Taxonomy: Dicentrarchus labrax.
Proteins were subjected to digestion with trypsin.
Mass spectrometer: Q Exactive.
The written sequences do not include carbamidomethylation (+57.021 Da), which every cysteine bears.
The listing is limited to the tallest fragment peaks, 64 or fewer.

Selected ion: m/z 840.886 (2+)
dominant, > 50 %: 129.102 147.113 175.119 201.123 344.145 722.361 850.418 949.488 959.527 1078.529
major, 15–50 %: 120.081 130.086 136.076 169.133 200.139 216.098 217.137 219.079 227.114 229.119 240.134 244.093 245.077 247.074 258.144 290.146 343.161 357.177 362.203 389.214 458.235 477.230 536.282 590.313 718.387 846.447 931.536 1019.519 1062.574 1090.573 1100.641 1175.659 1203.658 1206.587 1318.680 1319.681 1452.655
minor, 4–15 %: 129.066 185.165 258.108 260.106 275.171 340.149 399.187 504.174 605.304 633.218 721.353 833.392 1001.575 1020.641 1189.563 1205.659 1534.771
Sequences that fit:
- VEDMQEVQWFVDR (confidence 0.99)
Molecular formula: C74H109N19O24S; Share of listed intensity explained: 41%; Bonds covered: 11 of 12; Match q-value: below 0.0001; Source protein: Citramalyl-CoA lyase, mitochondrial (clybl, A0A8C4GLM9); Organism: Dicentrarchus labrax; Observed mass: 1679.757 Da
Fragment matches: 344.145 b3, 175.119 y1, 1078.529 y8, 722.361 y5, 949.488 y7, 201.123 a2, 850.418 y6, 536.282 y4, 389.214 y3, 1206.587 y9, 229.119 b2, 120.081 imm F, 1452.655 y11, 290.146 y2, 357.177 int QEV, 1189.563 y9-NH3, 833.392 y6-NH3, 504.174 int EDMQ
Apparently also in the isolation window: SRVDFLQLMIDSQK (2+), giving 147.113 y1, 275.171 y2, 362.203 y3, 458.235 b4, 477.230 y4, 590.313 y5, 605.304 b5, 718.387 b6, 721.353 y6, 846.447 b7, 959.527 b8, 1090.573 b9, 1203.658 b10, 1318.680 b11